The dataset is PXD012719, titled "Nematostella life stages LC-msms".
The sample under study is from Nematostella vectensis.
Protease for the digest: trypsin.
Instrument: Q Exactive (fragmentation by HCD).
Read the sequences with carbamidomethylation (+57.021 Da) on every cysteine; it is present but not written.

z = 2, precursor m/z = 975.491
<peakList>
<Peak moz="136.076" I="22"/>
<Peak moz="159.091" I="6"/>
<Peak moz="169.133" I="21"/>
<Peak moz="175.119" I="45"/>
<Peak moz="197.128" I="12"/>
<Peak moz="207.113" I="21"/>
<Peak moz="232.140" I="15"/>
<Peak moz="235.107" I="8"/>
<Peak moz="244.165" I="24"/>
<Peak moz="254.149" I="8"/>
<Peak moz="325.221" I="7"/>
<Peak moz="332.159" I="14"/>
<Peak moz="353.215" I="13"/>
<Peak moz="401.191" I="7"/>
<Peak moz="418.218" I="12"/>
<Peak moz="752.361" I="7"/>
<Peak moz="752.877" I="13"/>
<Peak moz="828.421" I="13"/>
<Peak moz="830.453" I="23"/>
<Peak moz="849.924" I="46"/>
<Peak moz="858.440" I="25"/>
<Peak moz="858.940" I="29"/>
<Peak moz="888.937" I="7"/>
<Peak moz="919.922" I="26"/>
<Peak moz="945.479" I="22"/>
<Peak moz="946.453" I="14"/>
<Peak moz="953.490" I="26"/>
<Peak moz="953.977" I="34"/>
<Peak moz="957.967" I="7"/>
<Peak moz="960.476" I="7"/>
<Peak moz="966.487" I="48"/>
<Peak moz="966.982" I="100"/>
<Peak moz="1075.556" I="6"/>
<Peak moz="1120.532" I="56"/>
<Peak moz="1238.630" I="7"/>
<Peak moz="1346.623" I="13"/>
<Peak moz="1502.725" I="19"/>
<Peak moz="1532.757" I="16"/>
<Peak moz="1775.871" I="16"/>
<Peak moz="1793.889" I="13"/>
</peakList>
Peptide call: AYPVGVSRPFTYGHWGR
Match confidence: 0.90
Lower-ranked matches: none in contention
Modifications: none | Elemental formula: C92H128N26O22 | Bond coverage: 6 of 16 | Protein: Protein DD3-3 (NEMVEDRAFT_v1g100529, A7S197) | Observed mass: 1948.967 Da | Order taken from the database: A1-Y2, V4-R8, P9-H14
Fragment matches:
136.076  imm(Y)
159.091  imm(W)
169.133  int(PV-CO)
175.119  y1
197.128  int(PV)
207.113  a2
232.140  y2
235.107  b2
254.149  int(PVG)
332.159  b3
353.215  int(PVGV)
401.191  y3-NH3
418.218  y3
830.453  b8
849.924  y15-NH3++
858.440  y15++
858.940  y15++ M+1
966.487  prec-H2O++
966.982  prec-NH3++
1120.532  y9
1346.623  y11-NH3
1502.725  y13-NH3
1532.757  b14
1775.871  b16